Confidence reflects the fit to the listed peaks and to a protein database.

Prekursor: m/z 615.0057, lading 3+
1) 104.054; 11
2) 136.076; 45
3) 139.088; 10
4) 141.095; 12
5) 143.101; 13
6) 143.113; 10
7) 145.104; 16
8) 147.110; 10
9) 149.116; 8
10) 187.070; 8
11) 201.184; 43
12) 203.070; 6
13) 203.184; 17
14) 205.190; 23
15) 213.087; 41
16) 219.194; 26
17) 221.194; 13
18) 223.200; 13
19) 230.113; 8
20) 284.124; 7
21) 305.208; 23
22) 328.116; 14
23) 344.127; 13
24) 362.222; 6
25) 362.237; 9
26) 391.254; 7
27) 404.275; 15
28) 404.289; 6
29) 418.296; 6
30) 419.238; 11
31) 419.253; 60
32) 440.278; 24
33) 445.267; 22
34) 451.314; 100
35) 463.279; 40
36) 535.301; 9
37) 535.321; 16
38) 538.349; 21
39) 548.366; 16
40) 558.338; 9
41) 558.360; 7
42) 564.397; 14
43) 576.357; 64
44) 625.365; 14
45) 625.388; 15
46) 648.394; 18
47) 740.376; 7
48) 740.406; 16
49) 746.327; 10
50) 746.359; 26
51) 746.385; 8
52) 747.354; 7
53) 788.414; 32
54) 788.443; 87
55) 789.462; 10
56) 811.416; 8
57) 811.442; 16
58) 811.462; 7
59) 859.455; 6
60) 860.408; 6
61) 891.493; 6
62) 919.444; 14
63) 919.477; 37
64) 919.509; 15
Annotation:
451.314,y1 +K(itraq8)
538.349,y2 +S
625.388,y3 +S
740.406,y4 +D
811.442,y5 +A
362.237,b1 +(itraq8)-G
463.279,b2 +T
576.357,b3 +I
788.443,b5 +PD
919.477,b6 +M
445.267,b2-H2O
558.360,b3-H2O
548.366,a3
891.493,a6
344.127,int. PDM
104.054,imm M
Peptide: (itraq8)-GTIPDMIADSSK(itraq8)
Confidence: 0.99
Molecular formula: C65[13C]14H135N19[15N]2O26S; Calculated monoisotopic mass: 1842.0018 Da; Precursor mass error: -3.6 ppm; Intensity explained: 39%; Backbone bonds with an ion: 10 of 11; From protein: NEDD8-activating enzyme E1 regulatory subunit (NAE1, A0ABI7W4F6); Location: 307-318; Precursor neutral mass: 1841.995 Da; Order taken from the database: P4-D5

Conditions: Organism of origin: Felis catus. Conditions of this sample: time: 7 days post-infection. Digestion was done with trypsin. MS/MS acquired on TripleTOF 5600.